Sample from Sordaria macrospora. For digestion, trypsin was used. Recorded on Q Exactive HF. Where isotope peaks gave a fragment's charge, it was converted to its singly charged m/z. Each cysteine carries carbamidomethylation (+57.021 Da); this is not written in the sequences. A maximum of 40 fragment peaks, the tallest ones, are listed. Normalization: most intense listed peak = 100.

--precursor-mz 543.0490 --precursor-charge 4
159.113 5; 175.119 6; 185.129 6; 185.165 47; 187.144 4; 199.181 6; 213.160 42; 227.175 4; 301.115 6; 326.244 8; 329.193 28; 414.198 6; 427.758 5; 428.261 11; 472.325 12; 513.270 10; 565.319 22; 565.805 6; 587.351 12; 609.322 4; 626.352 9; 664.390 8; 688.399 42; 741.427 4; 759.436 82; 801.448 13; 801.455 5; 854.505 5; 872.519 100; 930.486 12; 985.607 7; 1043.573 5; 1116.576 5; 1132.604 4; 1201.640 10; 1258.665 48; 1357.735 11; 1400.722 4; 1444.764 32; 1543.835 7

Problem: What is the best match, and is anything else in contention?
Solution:
* LVADNLVSVGASLEHVHVPGR | 99%

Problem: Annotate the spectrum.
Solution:
| m/z | ion |
|---|---|
| 175.119 | y1 |
| 329.193 | y3 |
| 428.261 | y4 |
| 565.319 | y5 |
| 664.390 | y6 |
| 801.448 | y7 |
| 930.486 | y8 |
| 1043.573 | y9 |
| 565.805 | y10++ |
| 1201.640 | y11 |
| 1258.665 | y12 |
| 1357.735 | y13 |
| 1444.764 | y14 |
| 1543.835 | y15 |
| 213.160 | b2 |
| 513.270 | b5 |
| 626.352 | b6 |
| 609.322 | b6-NH3 |
| 185.165 | a2 |
| 301.115 | internal ADN |
| 414.198 | internal ADNL |

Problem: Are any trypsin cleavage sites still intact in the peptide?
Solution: No.